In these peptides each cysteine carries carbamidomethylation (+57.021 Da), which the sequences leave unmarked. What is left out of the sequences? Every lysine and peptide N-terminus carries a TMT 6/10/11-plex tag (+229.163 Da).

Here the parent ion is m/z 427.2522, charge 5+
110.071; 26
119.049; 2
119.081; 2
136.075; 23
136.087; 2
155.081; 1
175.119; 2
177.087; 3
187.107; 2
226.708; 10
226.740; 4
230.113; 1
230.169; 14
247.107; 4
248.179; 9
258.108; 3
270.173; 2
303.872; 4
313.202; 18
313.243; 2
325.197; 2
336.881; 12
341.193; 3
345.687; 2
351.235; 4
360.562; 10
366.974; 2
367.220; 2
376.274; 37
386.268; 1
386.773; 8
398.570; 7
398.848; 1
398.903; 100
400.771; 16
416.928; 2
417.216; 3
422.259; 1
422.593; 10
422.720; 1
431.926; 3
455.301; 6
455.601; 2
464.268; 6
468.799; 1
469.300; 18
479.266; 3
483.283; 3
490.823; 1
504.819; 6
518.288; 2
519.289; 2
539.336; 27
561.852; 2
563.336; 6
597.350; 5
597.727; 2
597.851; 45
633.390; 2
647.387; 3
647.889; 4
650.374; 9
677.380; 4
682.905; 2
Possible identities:
  KGGVHAADVATQYK [0.99]
Mods: only the fixed ones; Molecular formula: C87[13C]12H161N22[15N]3O26; Precursor error: -5.2 ppm; Share of listed intensity explained: 74%; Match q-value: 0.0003; Measured neutral mass: 2131.225 Da
Peak labels: imm(H) (110.07), imm(Y) (136.08), int(TQ) (230.11), intact tag (230.17), int(AAD) (258.11), y2^2 (270.17), b5^3 (313.20), b6^3 (336.88), b3^2 (351.24), b7^3 (360.56), y1 (376.27), b8^3 (398.90), b4^2 (400.77), b9^3 (431.93), b10^3 (455.60), b5^2 (469.30), b6^2 (504.82), y7-18^2 (518.29), y2 (539.34), b8^2 (597.85), b9^2 (647.39), b9^2+i (647.89), y3-17 (650.37), b10^2 (682.91)

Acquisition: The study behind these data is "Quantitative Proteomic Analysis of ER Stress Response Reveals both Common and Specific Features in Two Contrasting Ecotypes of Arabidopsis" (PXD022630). Biological source: Arabidopsis thaliana. Conditions of this sample: material: whole seedlings. Digested with trypsin. MS instrument: Q Exactive | fragmentation: HCD.